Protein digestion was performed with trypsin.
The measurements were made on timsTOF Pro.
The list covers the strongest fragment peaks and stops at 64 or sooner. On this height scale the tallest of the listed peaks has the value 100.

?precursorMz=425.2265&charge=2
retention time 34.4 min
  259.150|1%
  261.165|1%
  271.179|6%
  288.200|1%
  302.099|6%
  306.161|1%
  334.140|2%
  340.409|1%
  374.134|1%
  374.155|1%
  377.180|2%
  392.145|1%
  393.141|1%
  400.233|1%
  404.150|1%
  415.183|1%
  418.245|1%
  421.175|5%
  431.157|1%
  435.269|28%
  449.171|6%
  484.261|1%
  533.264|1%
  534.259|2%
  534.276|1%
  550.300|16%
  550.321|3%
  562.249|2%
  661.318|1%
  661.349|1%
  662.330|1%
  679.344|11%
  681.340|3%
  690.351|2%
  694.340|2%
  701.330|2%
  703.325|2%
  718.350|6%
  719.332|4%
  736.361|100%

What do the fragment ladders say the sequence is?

The neutral mass is 848.438 Da for the 2+ precursor at m/z 425.2265.

From the C-terminus, the y series, with water plus one proton (19.018) as its origin:
y2 288.200: +269.182 = maybe L/I + R; order not shown
y3 435.269: +147.069 = F
y4 550.300: +115.031 = D
y5 679.344: +129.044 = E
y6 736.361: +57.017 = G
From the final y ion to the whole peptide (MH+): 113.08 = L/I

Reading the b ions from the N-terminus, with a proton (1.007) as the start:
b? 415.183: +414.176 = a stretch of undetermined residues
b? 562.249: +147.066 = F
Last b ion to MH+ minus water: 269.19 = maybe L/I + R; order not shown

Together the steps give LGEDF<269.182>, with each open stretch written as its mass. L is written for L/I.

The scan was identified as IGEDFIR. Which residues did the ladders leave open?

269.182 = IR (calculated 269.185)
Peptide mass: 848.439 Da (calculated).

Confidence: very strong
Peaks accounted for: 288.200 = y2, 435.269 = y3, 550.300 = y4, 679.344 = y5, 736.361 = y6, 415.183 = b4, 562.249 = b5, 271.179 = y2-NH3, 418.245 = y3-NH3, 533.264 = y4-NH3, 661.318 = y5-H2O, 718.350 = y6-H2O, 719.332 = y6-NH3, 302.099 = internal GED, 374.134 = internal EDF-H2O, 392.145 = internal EDF